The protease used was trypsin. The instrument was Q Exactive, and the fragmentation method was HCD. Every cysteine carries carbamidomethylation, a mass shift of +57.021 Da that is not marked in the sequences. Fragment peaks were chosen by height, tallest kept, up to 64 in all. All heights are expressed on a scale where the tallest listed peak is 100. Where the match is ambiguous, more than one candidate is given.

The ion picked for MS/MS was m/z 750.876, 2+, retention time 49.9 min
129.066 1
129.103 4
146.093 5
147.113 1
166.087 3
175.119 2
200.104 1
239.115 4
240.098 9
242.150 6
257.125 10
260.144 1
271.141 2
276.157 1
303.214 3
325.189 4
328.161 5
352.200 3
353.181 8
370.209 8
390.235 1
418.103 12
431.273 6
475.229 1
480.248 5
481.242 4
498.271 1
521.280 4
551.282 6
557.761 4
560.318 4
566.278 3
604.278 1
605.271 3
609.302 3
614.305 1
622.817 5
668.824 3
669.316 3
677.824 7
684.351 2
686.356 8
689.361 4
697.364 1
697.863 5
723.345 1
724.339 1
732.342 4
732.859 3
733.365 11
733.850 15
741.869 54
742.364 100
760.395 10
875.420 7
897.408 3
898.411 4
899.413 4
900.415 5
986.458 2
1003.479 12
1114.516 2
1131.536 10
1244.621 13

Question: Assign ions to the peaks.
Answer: 742.364 is parent-NH3^2; 741.869 is parent-H2O^2; 1244.621 is y10; 1003.479 is y8; 257.125 is b2; 760.395 is y6; 1131.536 is y9; 240.098 is b2-NH3; 370.209 is b3; 353.181 is b3-NH3; 875.420 is y7; 677.824 is b11^2; 431.273 is y3; 242.150 is int QL; 622.817 is y10^2; 480.248 is b4-H2O; 557.761 is y9-NH3^2; 481.242 is b4-NH3; 239.115 is b2-H2O; 689.361 is y5; 560.318 is y4; 129.103 is y1-H2O; 609.302 is b5-NH3; 668.824 is b11-H2O^2; 352.200 is b3-H2O; 303.214 is y2; 566.278 is y9^2; 669.316 is b11-NH3^2; 1114.516 is y9-NH3; 986.458 is y8-NH3; 614.305 is y10-NH3^2; 724.339 is b6-NH3; 147.113 is y1; 723.345 is b6-H2O; 498.271 is b4

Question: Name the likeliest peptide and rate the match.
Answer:
* QQLQQDAEEQRK | 0.99

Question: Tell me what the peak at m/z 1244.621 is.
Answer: m/z 1244.621 is identified as y10, representing the last 10 residues (LQQDAEEQRK), charge 1+.